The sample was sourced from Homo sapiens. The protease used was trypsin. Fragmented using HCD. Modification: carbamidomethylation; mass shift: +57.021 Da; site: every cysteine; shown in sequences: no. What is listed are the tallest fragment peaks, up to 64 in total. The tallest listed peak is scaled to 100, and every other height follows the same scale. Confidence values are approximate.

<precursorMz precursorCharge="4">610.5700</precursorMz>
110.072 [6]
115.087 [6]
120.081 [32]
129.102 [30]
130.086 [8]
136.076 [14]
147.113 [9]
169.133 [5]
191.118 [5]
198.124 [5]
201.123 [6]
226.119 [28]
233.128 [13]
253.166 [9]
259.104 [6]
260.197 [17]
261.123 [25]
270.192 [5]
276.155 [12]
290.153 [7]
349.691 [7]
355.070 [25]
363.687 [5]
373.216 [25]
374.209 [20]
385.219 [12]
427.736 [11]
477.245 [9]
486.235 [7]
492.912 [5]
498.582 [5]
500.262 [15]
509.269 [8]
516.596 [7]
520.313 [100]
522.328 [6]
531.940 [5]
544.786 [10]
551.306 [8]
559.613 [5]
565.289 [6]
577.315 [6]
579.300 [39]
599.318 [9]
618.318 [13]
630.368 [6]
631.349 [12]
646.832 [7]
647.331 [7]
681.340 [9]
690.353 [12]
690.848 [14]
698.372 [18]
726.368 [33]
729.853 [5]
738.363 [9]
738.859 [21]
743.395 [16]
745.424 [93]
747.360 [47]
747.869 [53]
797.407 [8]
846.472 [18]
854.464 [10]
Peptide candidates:
1) LRDGHFKYAFGSNVTPQPYLK with an M+1 precursor - 80%
2) LRDGHFKYAFGSN[+0.9840]VTPQPYLK - 5%
Protein match: Transcriptional adapter 1 (TADA1, Q96BN2); Observed mass: 2438.251 Da (M+1 peak)
Peak identities (first sequence): 147.11 -> y1+, 260.20 -> y2+, 520.31 -> y4+, 745.42 -> y6+, 373.22 -> y6++, 846.47 -> y7+, 270.19 -> b2+, 385.22 -> b3+, 579.30 -> b5+, 290.15 -> b5++, 726.37 -> b6+, 363.69 -> b6++, 854.46 -> b7+, 427.74 -> b7++, 509.27 -> b8++, 544.79 -> b9++, 618.32 -> b10++, 646.83 -> b11++, 690.35 -> b12++, 498.58 -> b13+++, 565.29 -> b15+++, 129.10 -> y1-H2O+, 130.09 -> y1-NH3+, 631.35 -> y5-NH3+, 253.17 -> b2-NH3+, 500.26 -> b8-H2O++, 681.34 -> b12-H2O++, 738.36 -> b13-H2O++, 738.86 -> b13-NH3++, 551.31 -> a5+, 698.37 -> a6+, 198.12 -> PQ-CO internal, 201.12 -> VT internal, 226.12 -> PQ internal, 233.13 -> PY-CO internal, 259.10 -> GSN internal, 261.12 -> PY internal, 374.21 -> PYL internal, 486.24 -> PQPY internal, 599.32 -> PQPYL internal, 110.07 -> imm. H, 120.08 -> imm. F, 136.08 -> imm. Y, 647.33 -> b11++ iso1